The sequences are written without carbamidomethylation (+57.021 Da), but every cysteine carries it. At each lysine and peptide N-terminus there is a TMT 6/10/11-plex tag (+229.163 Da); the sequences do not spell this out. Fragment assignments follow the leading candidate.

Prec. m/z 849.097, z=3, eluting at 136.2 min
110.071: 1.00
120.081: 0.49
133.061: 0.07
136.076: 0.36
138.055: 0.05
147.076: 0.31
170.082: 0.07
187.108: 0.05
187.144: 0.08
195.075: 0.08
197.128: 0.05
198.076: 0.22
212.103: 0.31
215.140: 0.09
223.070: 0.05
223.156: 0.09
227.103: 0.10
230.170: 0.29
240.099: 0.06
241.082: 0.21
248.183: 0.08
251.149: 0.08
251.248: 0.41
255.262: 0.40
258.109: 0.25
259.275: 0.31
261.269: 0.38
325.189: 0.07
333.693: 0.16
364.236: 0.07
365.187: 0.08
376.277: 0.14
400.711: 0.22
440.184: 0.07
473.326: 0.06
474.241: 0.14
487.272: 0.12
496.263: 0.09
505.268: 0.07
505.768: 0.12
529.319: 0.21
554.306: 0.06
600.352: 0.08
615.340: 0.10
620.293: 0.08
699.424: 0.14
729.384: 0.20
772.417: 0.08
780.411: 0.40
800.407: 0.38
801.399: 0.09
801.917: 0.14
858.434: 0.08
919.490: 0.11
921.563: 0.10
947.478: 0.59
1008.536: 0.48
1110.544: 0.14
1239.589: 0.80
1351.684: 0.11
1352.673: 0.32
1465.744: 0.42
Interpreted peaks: 147.076: y_1 +Q, 487.272: b_2 +EQ, 615.340: b_3 +Q, 729.384: b_4 +N, 800.407: b_5 +A, 947.478: b_6 +F, 1110.544: b_7 +Y, 1239.589: b_8 +E, 1352.673: b_9 +I, 1465.744: b_10 +L, 801.917: b_11++ +H, 258.109: y_2-H2O, 772.417: a_5, 919.490: a_6, 187.144: int(LT-CO), 197.128: int(LT-H2O), 212.103: int(PN), 215.140: int(LT), 223.156: int(LH-CO), 251.149: int(LH), 325.189: int(LPN), 364.236: int(ILH), 440.184: int(FYE), 110.071: immonium H, 120.081: immonium F, 136.076: immonium Y, 230.170: intact tag
Peptide call: EQQNAFYEILHLPNLTEEQ
Confidence: confident, 99%
Other candidates: none
Molecular formula: C111[13C]4H174N27[15N]O37; Calculated mass: 2544.2699 Da; Matched intensity: 56%; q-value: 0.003; Species: Staphylococcus aureus; Measured neutral mass: 2544.269 Da; Order not shown by the fragments: E1-Q2, L12-E18

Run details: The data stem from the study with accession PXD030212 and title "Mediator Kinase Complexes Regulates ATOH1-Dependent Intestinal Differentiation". Biological source: Mus musculus. Conditions of this sample: material: small intestinal organoids. Digestion enzyme: trypsin. What were the spectra measured on? Orbitrap Exploris 480.